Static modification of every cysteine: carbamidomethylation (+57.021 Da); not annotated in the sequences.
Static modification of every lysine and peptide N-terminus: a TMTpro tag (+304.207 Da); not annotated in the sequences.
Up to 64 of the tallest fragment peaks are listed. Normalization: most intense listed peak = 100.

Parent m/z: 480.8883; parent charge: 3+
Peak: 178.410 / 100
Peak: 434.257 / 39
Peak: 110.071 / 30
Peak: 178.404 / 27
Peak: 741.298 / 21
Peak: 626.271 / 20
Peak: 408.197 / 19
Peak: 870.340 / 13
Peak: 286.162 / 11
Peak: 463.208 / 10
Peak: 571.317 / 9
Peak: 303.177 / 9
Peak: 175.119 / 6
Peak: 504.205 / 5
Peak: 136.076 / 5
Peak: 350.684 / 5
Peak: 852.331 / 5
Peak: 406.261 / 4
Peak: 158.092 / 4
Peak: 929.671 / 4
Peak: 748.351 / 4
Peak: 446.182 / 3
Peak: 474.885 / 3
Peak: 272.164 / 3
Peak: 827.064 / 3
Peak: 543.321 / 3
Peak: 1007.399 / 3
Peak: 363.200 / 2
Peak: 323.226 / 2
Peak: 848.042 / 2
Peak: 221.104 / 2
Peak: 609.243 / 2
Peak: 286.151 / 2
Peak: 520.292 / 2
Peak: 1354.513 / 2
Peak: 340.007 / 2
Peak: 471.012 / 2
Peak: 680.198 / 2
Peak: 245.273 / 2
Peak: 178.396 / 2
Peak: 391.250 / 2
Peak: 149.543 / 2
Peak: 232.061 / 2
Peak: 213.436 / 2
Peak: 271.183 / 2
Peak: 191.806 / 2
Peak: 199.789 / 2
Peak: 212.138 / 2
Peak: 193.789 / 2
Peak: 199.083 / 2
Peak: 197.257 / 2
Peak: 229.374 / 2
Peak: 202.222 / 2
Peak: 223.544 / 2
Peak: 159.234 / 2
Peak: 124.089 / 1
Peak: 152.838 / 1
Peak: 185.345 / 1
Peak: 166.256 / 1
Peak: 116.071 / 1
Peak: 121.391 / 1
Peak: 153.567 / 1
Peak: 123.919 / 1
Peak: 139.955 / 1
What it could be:
1. EHEDYCGAR (99%)
Monoisotopic mass: 1439.6424 Da; Error: +0.5 ppm; Backbone bonds with an ion: 7 of 8; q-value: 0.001; Species: Homo sapiens; Precursor neutral mass: 1439.643 Da; Order taken from the database: G7-A8
Annotated peaks:
434.257,b1
110.071,Imm-H
741.298,y6
626.271,y5
408.197,b4++
870.340,y7
286.162,b2++
463.208,y4
571.317,b2
303.177,y3
175.119,y1
504.205,y8++
136.076,Imm-Y
350.684,b3++
852.331,y7-H2O
406.261,a1
158.092,y1-NH3
446.182,y4-NH3
474.885,precursor-H2O+++
543.321,a2
1007.399,y8
609.243,y5-NH3
286.151,y3-NH3

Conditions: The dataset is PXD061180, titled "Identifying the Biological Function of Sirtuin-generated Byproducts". Sampled organism(s): Homo sapiens. Experimental condition: strain: HCT116; material: cell lysate; extract: soluble fraction after 48-58 °C heat gradient; multiplexed treatments: water control, O-acetyl-ADP-ribose, ADP-ribose, nicotinamide, NAD, AMP (1 mM each). The enzyme used for digestion was trypsin. Instrument: Orbitrap Fusion Lumos (fragmentation by HCD).